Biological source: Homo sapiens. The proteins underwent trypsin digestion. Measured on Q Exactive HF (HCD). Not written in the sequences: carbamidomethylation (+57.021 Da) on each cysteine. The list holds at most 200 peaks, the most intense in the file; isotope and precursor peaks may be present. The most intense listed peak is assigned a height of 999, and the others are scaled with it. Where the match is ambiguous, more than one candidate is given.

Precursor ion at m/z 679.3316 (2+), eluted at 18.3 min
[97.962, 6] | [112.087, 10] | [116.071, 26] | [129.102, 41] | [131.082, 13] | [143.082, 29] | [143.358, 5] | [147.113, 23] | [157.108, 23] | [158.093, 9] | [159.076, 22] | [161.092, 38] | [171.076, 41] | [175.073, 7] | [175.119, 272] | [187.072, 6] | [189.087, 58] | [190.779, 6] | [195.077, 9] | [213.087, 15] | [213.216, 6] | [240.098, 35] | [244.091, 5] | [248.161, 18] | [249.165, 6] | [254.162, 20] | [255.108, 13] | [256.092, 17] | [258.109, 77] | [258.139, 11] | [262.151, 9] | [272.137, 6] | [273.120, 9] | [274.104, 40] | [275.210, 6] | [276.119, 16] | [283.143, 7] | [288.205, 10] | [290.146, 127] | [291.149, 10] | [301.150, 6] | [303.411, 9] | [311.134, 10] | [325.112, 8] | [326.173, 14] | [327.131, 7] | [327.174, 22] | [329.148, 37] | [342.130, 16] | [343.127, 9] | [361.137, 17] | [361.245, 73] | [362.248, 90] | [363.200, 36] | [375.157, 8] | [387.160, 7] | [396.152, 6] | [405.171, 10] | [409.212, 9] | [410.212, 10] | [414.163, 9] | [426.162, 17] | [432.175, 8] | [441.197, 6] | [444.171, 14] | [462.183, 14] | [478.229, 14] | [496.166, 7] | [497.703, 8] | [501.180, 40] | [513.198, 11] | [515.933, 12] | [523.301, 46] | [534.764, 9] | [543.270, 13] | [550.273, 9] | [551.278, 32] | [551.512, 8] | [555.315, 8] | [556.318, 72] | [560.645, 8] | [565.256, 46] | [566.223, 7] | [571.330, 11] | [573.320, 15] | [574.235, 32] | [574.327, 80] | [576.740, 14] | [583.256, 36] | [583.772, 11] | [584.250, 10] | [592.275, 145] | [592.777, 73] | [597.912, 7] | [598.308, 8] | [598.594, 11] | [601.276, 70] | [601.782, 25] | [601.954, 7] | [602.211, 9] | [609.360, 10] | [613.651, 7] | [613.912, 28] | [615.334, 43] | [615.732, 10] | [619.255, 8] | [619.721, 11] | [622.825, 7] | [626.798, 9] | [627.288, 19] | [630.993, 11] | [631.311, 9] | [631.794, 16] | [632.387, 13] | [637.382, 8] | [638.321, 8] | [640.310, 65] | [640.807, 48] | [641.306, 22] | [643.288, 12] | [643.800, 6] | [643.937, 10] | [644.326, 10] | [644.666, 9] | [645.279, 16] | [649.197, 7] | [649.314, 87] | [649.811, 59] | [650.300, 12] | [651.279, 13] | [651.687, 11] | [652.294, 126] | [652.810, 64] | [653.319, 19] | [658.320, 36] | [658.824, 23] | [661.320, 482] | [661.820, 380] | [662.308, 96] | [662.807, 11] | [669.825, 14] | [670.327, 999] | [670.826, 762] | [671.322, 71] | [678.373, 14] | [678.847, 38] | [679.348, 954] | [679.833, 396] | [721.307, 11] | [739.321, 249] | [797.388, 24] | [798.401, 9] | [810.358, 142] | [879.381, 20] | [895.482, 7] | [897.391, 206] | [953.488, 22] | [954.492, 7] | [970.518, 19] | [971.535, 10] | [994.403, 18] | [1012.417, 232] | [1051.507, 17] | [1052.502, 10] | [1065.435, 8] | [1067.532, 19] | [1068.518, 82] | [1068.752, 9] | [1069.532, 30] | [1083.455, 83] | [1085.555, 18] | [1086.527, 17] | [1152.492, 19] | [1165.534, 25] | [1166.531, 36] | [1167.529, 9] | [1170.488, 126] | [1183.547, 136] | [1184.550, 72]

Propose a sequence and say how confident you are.
RPGAAASGERDDR
Conf.: strong

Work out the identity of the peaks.
112.087 → imm R-17
157.108 → y_1-18
158.093 → y_1-17
175.119 → y_1
254.162 → b_2
256.092 → int(SGE-18)
272.137 → y_2-18
273.120 → y_2-17
274.104 → int(SGE)
290.146 → y_2
291.149 → y_2 iso1
301.150 → int(AAAS)
387.160 → y_3-18
405.171 → y_3
534.764 → b_11^2
543.270 → y_4-18
583.772 → b_12-17^2
592.275 → b_12^2
592.777 → b_12^2 iso1
601.276 → y_12^2
601.782 → y_12^2 iso1
670.327 → precursor-18^2
670.826 → precursor-18^2 iso1
671.322 → precursor-18^2 iso2
797.388 → b_9
953.488 → b_10
954.492 → b_10 iso1
1068.518 → b_11
1165.534 → b_12-18
1166.531 → b_12-17
1167.529 → b_12-17 iso1
1183.547 → b_12
1184.550 → b_12 iso1